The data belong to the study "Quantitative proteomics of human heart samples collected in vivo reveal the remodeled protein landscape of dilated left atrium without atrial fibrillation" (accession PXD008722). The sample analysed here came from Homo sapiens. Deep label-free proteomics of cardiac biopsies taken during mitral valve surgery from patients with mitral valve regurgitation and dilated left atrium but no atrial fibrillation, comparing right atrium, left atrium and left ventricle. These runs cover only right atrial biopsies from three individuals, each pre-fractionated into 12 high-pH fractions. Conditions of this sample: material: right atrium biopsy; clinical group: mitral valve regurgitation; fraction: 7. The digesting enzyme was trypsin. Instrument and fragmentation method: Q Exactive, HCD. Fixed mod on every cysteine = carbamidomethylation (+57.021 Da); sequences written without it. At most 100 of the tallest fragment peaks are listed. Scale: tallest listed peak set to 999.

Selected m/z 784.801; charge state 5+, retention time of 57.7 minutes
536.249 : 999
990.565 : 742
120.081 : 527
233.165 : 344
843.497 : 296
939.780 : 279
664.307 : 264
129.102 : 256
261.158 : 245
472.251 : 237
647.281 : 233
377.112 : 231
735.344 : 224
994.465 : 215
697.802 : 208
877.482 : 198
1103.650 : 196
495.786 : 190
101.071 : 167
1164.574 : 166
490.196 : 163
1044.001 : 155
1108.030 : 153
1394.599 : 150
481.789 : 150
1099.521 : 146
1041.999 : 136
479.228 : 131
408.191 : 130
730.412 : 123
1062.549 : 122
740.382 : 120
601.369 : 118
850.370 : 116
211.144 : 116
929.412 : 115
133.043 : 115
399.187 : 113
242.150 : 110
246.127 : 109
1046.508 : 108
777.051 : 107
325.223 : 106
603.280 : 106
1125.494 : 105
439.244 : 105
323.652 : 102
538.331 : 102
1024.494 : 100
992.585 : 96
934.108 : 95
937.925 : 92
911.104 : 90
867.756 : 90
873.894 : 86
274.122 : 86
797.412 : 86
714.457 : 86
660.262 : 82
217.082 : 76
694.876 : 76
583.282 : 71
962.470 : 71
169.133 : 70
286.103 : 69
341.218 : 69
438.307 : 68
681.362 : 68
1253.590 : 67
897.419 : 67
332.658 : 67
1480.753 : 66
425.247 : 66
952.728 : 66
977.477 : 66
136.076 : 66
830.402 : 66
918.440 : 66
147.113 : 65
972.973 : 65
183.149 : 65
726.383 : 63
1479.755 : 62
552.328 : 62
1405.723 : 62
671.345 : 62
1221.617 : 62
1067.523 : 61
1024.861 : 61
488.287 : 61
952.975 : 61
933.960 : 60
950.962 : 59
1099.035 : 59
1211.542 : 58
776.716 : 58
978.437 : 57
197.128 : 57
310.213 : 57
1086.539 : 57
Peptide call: IPVKYLEFISECIIQVLQSKHPGDFGADAQGAM[Oxidation]NK (99%)
Modifications: oxidation on M33
Formula: C175H275N45O53S2
Calculated mass: 3918.9648 Da
Backbone bonds with an ion: 27 of 34
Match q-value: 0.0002
Protein match: Myoglobin (MB, P02144)
Neutral mass: 3918.969 Da
Stretches of unproven order: I1-P2, S10-E11, S19-H21, P22-D24, G26-A27
Matched peaks:
536.25  y5
990.57  b8
120.08  immonium F
843.50  b7
939.78  y26^3
664.31  y6
129.10  y1-H2O
261.16  y2
472.25  y5-CH4SO
647.28  y6-NH3
377.11  internal-SEC
735.34  y7
994.47  y19^2
697.80  y14^2
1103.65  b9
495.79  b8^2
101.07  immonium Q
1164.57  y22^2
490.20  internal-ISEC
1044.00  y20^2
1108.03  y21^2
1394.60  y14
1099.52  y21-NH3^2
479.23  y4
408.19  y3
730.41  internal-PVKYLE
1062.55  b28^3
740.38  b12^2
601.37  b5
850.37  y8
211.14  b2
929.41  y18-NH3^2
133.04  immonium C(cam)
242.15  internal-IQ
246.13  internal-CI-CO
777.05  y22^3 isotope
325.22  internal-PVK
1125.49  y11
937.93  y18^2
867.76  y24^3
873.89  y17^2
274.12  internal-CI
714.46  b6
217.08  internal-SE
962.47  y19-CH4SO^2
169.13  internal-PV-CO
341.22  internal-IQV
438.31  b4
332.66  y6^2
1480.75  b12 isotope
977.48  y27^3
136.08  immonium Y
147.11  y1
183.15  a2
1479.76  b12
552.33  b9^2
671.35  y7-CH4SO
488.29  internal-PVKY
1099.04  y21-H2O^2
776.72  y22^3
978.44  y10
197.13  internal-PV
310.21  b3